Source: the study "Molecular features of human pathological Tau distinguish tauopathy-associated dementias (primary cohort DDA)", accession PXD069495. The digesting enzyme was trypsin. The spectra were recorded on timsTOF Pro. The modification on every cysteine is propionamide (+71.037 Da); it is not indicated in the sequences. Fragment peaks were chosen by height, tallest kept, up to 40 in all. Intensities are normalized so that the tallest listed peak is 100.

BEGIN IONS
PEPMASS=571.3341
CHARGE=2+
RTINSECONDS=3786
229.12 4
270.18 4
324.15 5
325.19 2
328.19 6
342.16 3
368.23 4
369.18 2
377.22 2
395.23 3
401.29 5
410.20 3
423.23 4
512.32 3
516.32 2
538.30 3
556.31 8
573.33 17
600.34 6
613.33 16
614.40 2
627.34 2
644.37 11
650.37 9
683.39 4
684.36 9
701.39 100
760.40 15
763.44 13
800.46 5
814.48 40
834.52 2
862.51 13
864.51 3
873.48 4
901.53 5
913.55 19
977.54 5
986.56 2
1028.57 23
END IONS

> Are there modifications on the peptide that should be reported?
Nope.

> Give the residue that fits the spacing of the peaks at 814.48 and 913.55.
The difference is 99.07, which corresponds to valine (V), residue mass 99.07.

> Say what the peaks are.
- 328.19: b3
- 401.29: y3
- 512.32: y4-H2O
- 627.34: y5-NH3
- 644.37: y5
- 683.39: y6-H2O
- 684.36: y6-NH3
- 701.39: y6
- 814.48: y7
- 913.55: y8
- 1028.57: y9

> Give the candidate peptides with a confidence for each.
IDVIGNEILR
Conf.: 99%
Probable second peptide in the scan: GVLLFGPPGTGK [z=2] - y6 556.31, y7 613.33, y8 760.40, y9 873.48